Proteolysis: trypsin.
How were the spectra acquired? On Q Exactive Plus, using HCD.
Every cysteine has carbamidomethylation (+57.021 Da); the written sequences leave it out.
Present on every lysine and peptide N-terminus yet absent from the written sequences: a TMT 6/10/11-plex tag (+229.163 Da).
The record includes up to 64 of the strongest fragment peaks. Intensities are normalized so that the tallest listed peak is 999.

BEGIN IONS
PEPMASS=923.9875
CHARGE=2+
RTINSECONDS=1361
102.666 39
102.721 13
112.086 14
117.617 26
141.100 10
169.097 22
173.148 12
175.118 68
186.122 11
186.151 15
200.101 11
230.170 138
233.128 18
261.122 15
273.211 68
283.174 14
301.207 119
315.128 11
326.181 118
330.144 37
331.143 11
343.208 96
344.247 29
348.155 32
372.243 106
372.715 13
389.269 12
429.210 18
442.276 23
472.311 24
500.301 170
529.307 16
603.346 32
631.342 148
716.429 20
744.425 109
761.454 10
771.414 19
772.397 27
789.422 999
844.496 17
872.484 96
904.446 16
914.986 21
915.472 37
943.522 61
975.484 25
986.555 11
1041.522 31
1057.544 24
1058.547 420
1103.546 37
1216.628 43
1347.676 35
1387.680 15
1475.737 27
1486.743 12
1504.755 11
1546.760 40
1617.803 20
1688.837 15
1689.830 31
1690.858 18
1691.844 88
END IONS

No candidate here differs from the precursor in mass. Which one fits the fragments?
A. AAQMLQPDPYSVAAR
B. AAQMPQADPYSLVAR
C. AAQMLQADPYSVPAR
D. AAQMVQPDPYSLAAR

AAQMLQADPYSVPAR (C). Matched b and y ions: 13 for A, 9 for B, 21 for C and 9 for D.

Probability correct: 0.99
Matched peaks: y7 789.422; b8 1058.547; b3 500.301; b4 631.342; intact tag 230.170; b1 301.207; y3-NH3 326.181; b5 744.425; b2 372.243; y3 343.208; b6 872.484; a1 273.211; y1 175.118; b7 943.522; y11 1216.628; y14 1546.760; internal PYS-H2O 330.144; y10 1103.546; precursor-NH3 2+ 915.472; y12 1347.676; a4 603.346; internal PYS 348.155; b8-NH3 1041.522; a2 344.247; y13 1475.737; y7-NH3 772.397; y9 975.484; a3 472.311; y4 442.276; internal PA 169.097; precursor-H2O 2+ 914.986; a5 716.429; y7-H2O 771.414; internal PY-CO 233.128; y5 529.307; y8 904.446; b11-H2O 1387.680; internal PY 261.122; immonium R-NH3 112.086; b12-H2O 1486.743; b12 1504.755; internal AQ 200.101; internal AQM 331.143; internal QAD 315.128; internal PA-CO 141.100